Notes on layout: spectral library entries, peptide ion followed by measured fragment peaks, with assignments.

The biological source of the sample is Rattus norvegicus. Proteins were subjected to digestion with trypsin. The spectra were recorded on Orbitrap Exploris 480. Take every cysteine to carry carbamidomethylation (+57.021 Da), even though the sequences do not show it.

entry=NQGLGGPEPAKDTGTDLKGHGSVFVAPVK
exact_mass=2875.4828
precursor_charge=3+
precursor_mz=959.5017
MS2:
129.1022: 644 <y1-H2O>, 132.0767: 321, 147.1127: 532 <y1>, 169.0971: 111 <internal PA>, 169.1335: 297 <internal PV-CO>, 178.0535: 80, 197.1284: 169 <internal PV>, 226.1188: 87, 226.3277: 776, 227.1024: 116 <internal PE>,
243.1087: 869 <b2>, 246.1809: 111 <y2>, 268.1655: 74 <internal VAP>, 297.1927: 86 <internal PAK>, 300.1302: 701 <b3>, 331.2344: 108, 343.2339: 999 <y3>, 413.2138: 143 <b4>, 414.2707: 422 <y4>, 484.2596: 84,
510.2339: 88 <b6-NH3>, 517.2446: 96, 520.7994: 89 <y10(2+)>, 531.3508: 131, 612.3195: 115, 660.4075: 90 <y6>, 715.4075: 98, 743.4086: 138, 753.3560: 98 <b8>, 755.3832: 95,
786.3657: 89, 814.4500: 106, 822.0969: 99, 878.8021: 84 <y27(3+)>, 879.1344: 188 <y27(3+) isotope>, 903.5295: 256 <y9>, 924.8102: 72, 948.1547: 169, 951.4881: 121, 953.8303: 183 <parent-NH3(3+)>,
1040.5905: 163 <y10>, 1097.6088: 575 <y11>, 1164.5587: 93 <b12>, 1202.6082: 80, 1225.7074: 97 <y12>, 1253.6407: 78, 1259.6517: 143, 1331.6864: 77, 1338.7897: 321 <y13>, 1538.7141: 193 <b16>,
1712.9373: 115 <y17>, 1781.9020: 77, 1781.9083: 129, 1973.9578: 79 <b20>, 2122.0510: 106, 2292.1501: 128, 2350.2583: 160 <y23>, 2364.1614: 113 <b24>, 2407.2612: 138 <y24>, 2464.2683: 545 <y25>,
2517.2505: 113 <b26-NH3>, 2534.2590: 221 <b26>, 2578.3618: 108, 2634.3875: 181 <y27>
$$$$
Confidence in the match: 99%

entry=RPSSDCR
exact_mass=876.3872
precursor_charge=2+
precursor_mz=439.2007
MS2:
127.0865: 17, 129.1022: 999, 136.0756: 18, 147.1128: 127, 155.0930: 41, 155.1179: 37, 166.1135: 17, 173.0922: 17, 175.1188: 162 <y1>, 183.1129: 48,
185.1643: 31, 199.0708: 19, 200.1395: 36, 204.1346: 29, 216.1344: 35, 218.1496: 30, 221.1040: 23, 225.0981: 31, 226.1179: 20, 226.3282: 350,
231.1245: 34, 235.1194: 27, 239.1501: 23, 240.1345: 47, 244.1654: 194, 266.1255: 36, 267.1095: 17, 301.1866: 21, 325.6622: 20, 331.1613: 21,
335.1497: 233 <y2>, 345.2151: 20, 407.2204: 141, 409.6766: 19, 414.2008: 19, 414.8874: 21, 415.2016: 29, 417.2514: 17, 424.8901: 30, 425.2217: 29,
428.2235: 18 <b4>, 429.2474: 23, 429.7504: 44, 430.2441: 67, 430.6886: 78 <parent-NH3(2+)>, 433.2416: 41, 522.2124: 18, 543.2511: 181 <b5>, 544.8021: 23, 548.2652: 20,
561.2960: 18, 576.3247: 29, 632.3430: 36, 633.3497: 37, 645.3197: 29, 646.3203: 44, 650.3086: 21, 675.3696: 35, 676.3696: 92, 677.3730: 111,
711.3454: 41, 721.2924: 87 <y6>, 747.4066: 73, 748.4091: 151
$$$$
Confidence in the match: 95%